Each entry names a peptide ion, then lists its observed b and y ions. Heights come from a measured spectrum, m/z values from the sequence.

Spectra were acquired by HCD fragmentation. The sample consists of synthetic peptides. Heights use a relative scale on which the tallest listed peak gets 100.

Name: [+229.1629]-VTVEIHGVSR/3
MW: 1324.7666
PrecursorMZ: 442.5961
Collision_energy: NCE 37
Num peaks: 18
175.119 18 y1
262.151 5 y2
278.154 58 y5^2+
329.239 21 b1
334.696 4 y6^2+
361.219 8 y3
418.241 98 y4
430.286 38 b2
454.774 3 b6^2+
483.285 3 b7^2+
529.355 40 b3
555.300 45 y5
658.397 100 b4
668.384 8 y6
771.481 16 b5
797.426 6 y7
896.495 2 y8
997.543 3 y9

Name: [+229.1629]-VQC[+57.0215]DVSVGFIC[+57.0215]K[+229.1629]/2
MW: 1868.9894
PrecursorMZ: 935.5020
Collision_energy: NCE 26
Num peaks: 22
329.239 67 b1
376.276 54 y1
457.297 38 b2
536.306 74 y2
617.328 12 b3
649.390 35 y3
732.355 100 b4
796.459 12 y4
831.423 42 b5
853.480 78 y5
918.455 30 b6
952.549 22 y6
1017.524 49 b7
1039.581 58 y7
1074.545 14 b8
1138.649 73 y8
1221.614 26 b9
1253.676 14 y9
1334.698 33 b10
1413.707 36 y10
1494.728 16 b11
1541.765 46 y11

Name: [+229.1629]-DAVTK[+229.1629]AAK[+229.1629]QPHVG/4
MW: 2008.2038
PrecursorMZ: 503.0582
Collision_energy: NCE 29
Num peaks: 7
175.108 5 y2
345.197 11 b1
409.219 5 y4
487.308 5 b5^2+
491.652 26 b8^3+
534.338 100 b9^3+
612.375 47 b11^3+

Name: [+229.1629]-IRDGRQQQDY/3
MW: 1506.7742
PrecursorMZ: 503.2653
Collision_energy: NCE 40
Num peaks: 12
182.081 100 y1
250.181 25 b2^2+
297.108 33 y2
307.695 59 b3^2+
336.206 8 b4^2+
343.254 31 b1
414.256 42 b5^2+
478.285 98 b6^2+
542.315 75 b7^2+
671.404 11 b4
894.406 12 y7
1009.433 6 y8

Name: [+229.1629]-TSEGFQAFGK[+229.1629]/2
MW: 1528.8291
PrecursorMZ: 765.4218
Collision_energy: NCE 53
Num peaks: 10
331.218 100 b1
376.276 30 y1
418.250 56 b2
433.297 35 y2
547.292 54 b3
580.366 13 y3
604.314 60 b4
651.403 5 y4
751.382 18 b5
879.441 11 b6